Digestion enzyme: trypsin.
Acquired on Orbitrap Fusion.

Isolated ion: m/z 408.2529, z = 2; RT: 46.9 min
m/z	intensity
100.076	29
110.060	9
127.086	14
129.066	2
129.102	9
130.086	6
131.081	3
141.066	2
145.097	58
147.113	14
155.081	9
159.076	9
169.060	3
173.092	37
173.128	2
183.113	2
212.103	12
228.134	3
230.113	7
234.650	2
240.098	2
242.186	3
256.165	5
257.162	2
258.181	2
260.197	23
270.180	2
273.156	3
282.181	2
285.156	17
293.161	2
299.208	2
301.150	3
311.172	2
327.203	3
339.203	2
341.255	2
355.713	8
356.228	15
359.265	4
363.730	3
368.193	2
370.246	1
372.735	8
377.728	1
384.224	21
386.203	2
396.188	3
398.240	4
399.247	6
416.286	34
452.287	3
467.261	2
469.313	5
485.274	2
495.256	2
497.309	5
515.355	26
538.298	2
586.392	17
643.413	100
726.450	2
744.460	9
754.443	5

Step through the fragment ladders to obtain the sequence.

The neutral mass calculated from the precursor m/z 408.2529 and charge 2+ is 814.491 Da.

y series | from C-terminus | start H2O + H+ (19.018):
y1 147.113: +128.095 = K
y2 260.197: +113.084 = L/I
y3 359.265: +99.068 = V
y4 416.286: +57.021 = G
y5 515.355: +99.069 = V
y6 586.392: +71.037 = A
y7 643.413: +57.021 = G
y8 744.460: +101.047 = T
Remaining mass between the last y ion and MH+: 71.04 = A

b series read N-terminus first; origin at a proton (1.007):
b2 173.092: +172.085 = a gap (could be A + T, in either order)
b3 230.113: +57.021 = G
b4 301.150: +71.037 = A

We match the spectrum to ATGAVGVIK, calculated mass 814.491 Da. The mass differences alone cannot distinguish L from I.

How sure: very strong
Assignments: 643.413 y7 | 145.097 a2 | 173.092 b2 | 416.286 y4 | 515.355 y5 | 260.197 y2 | 586.392 y6 | 285.156 internal-GAVG | 147.113 y1 | 212.103 b3-H2O | 155.081 b2-H2O | 159.076 internal-TG | 744.460 y8 | 129.102 y1-H2O | 372.735 y8^2 | 230.113 b3 | 399.247 precursor-H2O^2 | 130.086 y1-NH3 | 256.165 internal-VGV | 359.265 y3 | 242.186 y2-H2O | 301.150 b4 | 228.134 internal-GAV | 131.081 internal-TG-CO | 273.156 a4 | 327.203 internal-AVGV | 363.730 y8-H2O^2 | 538.298 b7-H2O | 726.450 y8-H2O | 341.255 y3-H2O | 141.066 internal-TG-H2O | 258.181 y5^2 | 129.066 internal-GA | 270.180 internal-GVI